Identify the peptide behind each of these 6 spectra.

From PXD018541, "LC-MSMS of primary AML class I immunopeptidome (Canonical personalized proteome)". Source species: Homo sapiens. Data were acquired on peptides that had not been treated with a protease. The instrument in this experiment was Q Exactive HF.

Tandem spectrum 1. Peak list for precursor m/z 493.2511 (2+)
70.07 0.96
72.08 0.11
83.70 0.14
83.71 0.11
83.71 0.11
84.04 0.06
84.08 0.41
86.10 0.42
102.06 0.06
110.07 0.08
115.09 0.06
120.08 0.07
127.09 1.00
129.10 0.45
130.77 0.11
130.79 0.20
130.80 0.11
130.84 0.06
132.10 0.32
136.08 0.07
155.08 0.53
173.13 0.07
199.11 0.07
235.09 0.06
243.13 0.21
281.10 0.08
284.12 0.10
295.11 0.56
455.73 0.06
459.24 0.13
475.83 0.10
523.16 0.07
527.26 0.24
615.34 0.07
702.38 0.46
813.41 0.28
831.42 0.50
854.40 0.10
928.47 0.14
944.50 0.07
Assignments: 70.07 -> P immonium, 84.04 -> E-H2O immonium, 86.10 -> L/I immonium, 102.06 -> E immonium, 127.09 -> a2, 132.10 -> y1, 155.08 -> b2, 199.11 -> internal-PT, 243.13 -> y2-H2O, 284.12 -> b3, 455.73 -> y8-H2O++, 459.24 -> y4, 527.26 -> b5, 615.34 -> y5, 702.38 -> y6, 813.41 -> y7-H2O, 831.42 -> y7, 854.40 -> b8, 928.47 -> y8
Possible peptides:
- GPESRPTEL, 99%
Calculated mass: 984.4876 Da

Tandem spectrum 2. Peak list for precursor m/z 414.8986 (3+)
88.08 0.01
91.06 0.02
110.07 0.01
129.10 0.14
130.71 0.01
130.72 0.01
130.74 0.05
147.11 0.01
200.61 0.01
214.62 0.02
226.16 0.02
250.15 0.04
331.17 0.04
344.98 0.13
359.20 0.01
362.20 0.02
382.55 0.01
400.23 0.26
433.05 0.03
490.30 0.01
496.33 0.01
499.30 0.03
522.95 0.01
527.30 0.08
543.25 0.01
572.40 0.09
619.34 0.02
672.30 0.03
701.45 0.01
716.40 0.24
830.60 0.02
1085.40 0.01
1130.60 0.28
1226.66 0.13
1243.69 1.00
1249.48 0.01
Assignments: 129.10 -> y1-H2O, 147.11 -> y1, 214.62 -> b4++, 331.17 -> b3, 362.20 -> y3, 490.30 -> y4, 499.30 -> a5, 527.30 -> b5, 619.34 -> y5, 716.40 -> y6
Possible peptides:
- SRSPVPEKSQK, 99%
Calculated mass: 1241.6728 Da

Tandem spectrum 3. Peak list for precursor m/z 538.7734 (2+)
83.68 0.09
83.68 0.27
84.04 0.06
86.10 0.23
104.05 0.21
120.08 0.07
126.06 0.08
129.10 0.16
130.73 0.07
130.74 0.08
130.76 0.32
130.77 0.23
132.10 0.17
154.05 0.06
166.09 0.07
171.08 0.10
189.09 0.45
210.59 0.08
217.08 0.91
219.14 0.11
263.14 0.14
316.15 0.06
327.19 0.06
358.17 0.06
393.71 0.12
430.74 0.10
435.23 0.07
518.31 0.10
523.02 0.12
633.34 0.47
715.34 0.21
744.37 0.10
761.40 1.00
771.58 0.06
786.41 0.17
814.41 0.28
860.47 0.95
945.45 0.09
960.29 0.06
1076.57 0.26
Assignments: 84.04 -> E-H2O immonium, 86.10 -> L/I immonium, 104.05 -> M immonium, 132.10 -> y1, 189.09 -> a2, 217.08 -> b2, 263.14 -> y2, 316.15 -> b3, 358.17 -> b6++, 430.74 -> y7++, 518.31 -> y4, 633.34 -> y5, 715.34 -> b6, 744.37 -> y6-NH3, 761.40 -> y6, 786.41 -> a7, 814.41 -> b7, 860.47 -> y7, 945.45 -> b8
Possible peptides:
- SEVQDRVML, 99%
Calculated mass: 1075.5332 Da

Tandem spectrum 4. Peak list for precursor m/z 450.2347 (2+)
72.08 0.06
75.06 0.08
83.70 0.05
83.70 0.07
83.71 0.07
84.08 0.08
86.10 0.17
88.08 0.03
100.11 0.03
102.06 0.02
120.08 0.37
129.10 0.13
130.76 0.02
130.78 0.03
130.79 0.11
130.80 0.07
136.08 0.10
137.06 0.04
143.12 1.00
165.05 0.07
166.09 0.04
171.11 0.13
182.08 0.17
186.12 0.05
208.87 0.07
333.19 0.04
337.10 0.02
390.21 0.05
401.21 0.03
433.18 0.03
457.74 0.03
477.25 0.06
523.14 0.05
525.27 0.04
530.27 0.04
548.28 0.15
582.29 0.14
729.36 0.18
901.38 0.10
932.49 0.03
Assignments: 84.08 -> K-NH3 immonium, 86.10 -> L/I immonium, 120.08 -> F immonium, 136.08 -> Y immonium, 143.12 -> a2, 171.11 -> b2, 182.08 -> y1, 186.12 -> internal-GK, 333.19 -> internal-FGK, 390.21 -> internal-FGKG, 525.27 -> y5, 582.29 -> y6, 729.36 -> y7
Possible peptides:
- GIFGKGSAY, 99%
Calculated mass: 898.4549 Da

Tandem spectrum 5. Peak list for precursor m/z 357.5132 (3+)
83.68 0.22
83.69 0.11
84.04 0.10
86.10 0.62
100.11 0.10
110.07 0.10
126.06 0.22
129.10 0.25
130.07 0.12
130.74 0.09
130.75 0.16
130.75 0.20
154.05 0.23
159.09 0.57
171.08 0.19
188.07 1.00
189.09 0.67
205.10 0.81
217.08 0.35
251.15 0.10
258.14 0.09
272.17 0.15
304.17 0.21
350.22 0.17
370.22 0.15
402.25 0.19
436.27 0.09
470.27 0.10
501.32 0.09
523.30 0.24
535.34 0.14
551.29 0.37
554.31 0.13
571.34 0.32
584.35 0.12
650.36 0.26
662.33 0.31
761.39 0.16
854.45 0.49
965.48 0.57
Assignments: 84.04 -> E-H2O immonium, 86.10 -> L/I immonium, 110.07 -> H immonium, 159.09 -> W immonium, 189.09 -> a2, 205.10 -> y1, 217.08 -> b2, 251.15 -> internal-IH, 304.17 -> y2, 350.22 -> internal-IHV, 370.22 -> y6++, 436.27 -> internal-GKIH, 554.31 -> y4, 854.45 -> y7, 965.48 -> y8-H2O
Possible peptides:
- SEDGKIHVW, 99%
Calculated mass: 1069.5193 Da

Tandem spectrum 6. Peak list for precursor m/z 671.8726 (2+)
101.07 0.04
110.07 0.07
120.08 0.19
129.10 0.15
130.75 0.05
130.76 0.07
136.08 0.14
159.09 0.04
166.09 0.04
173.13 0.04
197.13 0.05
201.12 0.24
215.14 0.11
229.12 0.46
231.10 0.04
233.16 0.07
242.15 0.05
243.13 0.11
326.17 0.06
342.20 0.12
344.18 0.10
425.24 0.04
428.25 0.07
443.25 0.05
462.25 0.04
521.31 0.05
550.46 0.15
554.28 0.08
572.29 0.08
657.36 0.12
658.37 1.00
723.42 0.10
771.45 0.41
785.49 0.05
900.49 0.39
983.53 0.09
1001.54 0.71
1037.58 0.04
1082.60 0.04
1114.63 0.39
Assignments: 159.09 -> W immonium, 197.13 -> internal-PV, 201.12 -> a2, 215.14 -> internal-IT, 229.12 -> b2, 231.10 -> internal-TE, 243.13 -> internal-EI, 326.17 -> internal-EIT-H2O, 342.20 -> b3, 344.18 -> internal-EIT, 425.24 -> b4-H2O, 443.25 -> b4, 462.25 -> y3, 554.28 -> b5-H2O, 572.29 -> b5, 658.37 -> y5, 771.45 -> y6, 900.49 -> y7, 983.53 -> y8-H2O, 1001.54 -> y8, 1114.63 -> y9
Possible peptides:
- VEITELPVRTW, 99%
Calculated mass: 1341.7293 Da